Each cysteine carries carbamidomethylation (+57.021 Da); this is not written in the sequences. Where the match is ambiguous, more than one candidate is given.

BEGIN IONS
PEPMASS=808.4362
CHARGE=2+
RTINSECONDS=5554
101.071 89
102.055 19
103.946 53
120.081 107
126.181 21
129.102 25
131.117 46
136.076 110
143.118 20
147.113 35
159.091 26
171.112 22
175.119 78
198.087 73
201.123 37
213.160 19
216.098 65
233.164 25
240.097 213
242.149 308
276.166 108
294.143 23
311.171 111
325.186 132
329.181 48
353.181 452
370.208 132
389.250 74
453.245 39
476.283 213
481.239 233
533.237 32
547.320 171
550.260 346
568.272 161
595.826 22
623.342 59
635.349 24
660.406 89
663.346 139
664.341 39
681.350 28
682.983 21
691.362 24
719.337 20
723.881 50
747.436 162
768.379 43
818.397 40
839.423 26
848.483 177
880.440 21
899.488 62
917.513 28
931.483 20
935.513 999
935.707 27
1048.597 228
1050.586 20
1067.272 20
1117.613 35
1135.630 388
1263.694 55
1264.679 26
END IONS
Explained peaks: 101.071 [immonium Q], 175.119 [y1], 198.087 [int. QS-H2O], 201.123 [int. SI], 216.098 [int. QS], 240.097 [b2], 242.149 [int. QL], 276.166 [y2], 311.171 [int. LQS-H2O], 325.186 [a3], 329.181 [int. LQS], 353.181 [b3], 370.208 [int. QLQ], 389.250 [y3], 453.245 [a4], 476.283 [y4], 481.239 [b4], 547.320 [y5], 550.260 [b5-H2O], 568.272 [b5], 623.342 [y12-H2O++], 660.406 [y6], 663.346 [b6-H2O], 681.350 [b6], 747.436 [y7], 848.483 [y8], 935.513 [y9], 1048.597 [y10], 1117.613 [y11-H2O], 1135.630 [y11], 1263.694 [y12]
Peptide call: (-17.03)-QQLQSISTSLASLTR
Assignment confidence: almost certain, 99%
Chemical formula: C68H118N20O25 | Precursor mass error: +0.1 ppm | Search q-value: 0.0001 | Measured neutral mass: 1614.858 Da | Stretches of unproven order: Q1-Q2

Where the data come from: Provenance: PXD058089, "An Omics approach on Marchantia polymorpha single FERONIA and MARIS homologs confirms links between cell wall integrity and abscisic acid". Sample origin: Marchantia polymorpha. The sample: run type: fraction series; material: thallus with rhizoids; pooled conditions: Tak-1, Tak-2, Mpfer-1, Mpmri-1; extract: strong cation exchange fractionation; fraction: SCX fraction 6. The proteins underwent trypsin digestion. Recorded with HCD fragmentation (instrument: Q Exactive Plus).